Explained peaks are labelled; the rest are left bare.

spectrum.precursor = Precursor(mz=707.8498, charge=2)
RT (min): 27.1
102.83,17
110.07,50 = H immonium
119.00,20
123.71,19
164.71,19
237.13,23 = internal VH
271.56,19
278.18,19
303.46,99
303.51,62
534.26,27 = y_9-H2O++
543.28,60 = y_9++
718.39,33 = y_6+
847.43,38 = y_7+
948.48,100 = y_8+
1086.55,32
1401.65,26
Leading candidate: TEVHTEINTNTR
Reliability: 0.90
Modifications: none
Formula: C57H95N19O23
Monoisotopic mass: 1413.6848 Da
Error: +0.2 ppm
Cleavages seen: 4 of 11
Protein: Twinfilin (twf, Q9VFM9)
Position in protein: 160-171
Taxon: Drosophila melanogaster
Observed mass: 1413.685 Da

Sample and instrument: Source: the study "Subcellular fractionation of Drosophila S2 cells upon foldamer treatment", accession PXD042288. The sample originates from Drosophila melanogaster. The peptides result from digestion with trypsin. Measured on Q Exactive HF (HCD).